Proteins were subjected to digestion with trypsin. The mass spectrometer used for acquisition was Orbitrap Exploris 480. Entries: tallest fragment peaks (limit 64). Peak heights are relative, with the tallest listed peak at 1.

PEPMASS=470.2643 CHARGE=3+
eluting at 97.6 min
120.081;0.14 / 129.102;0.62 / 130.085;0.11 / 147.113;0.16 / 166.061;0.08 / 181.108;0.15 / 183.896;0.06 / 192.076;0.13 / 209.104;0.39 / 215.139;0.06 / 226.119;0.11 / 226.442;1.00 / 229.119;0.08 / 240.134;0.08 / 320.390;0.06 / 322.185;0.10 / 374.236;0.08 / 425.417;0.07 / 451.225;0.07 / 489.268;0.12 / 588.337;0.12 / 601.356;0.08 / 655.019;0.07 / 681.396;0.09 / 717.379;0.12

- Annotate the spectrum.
  129.102 = y1-H2O | 130.085 = y1-NH3 | 147.113 = y1 | 181.108 = a2 | 209.104 = b2 | 226.119 = b4(2+) | 322.185 = b3 | 374.236 = y3 | 451.225 = b4 | 489.268 = y4 | 588.337 = y5 | 717.379 = y6

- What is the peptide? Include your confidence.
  {"AHLEKLEVDLNK": 0.99}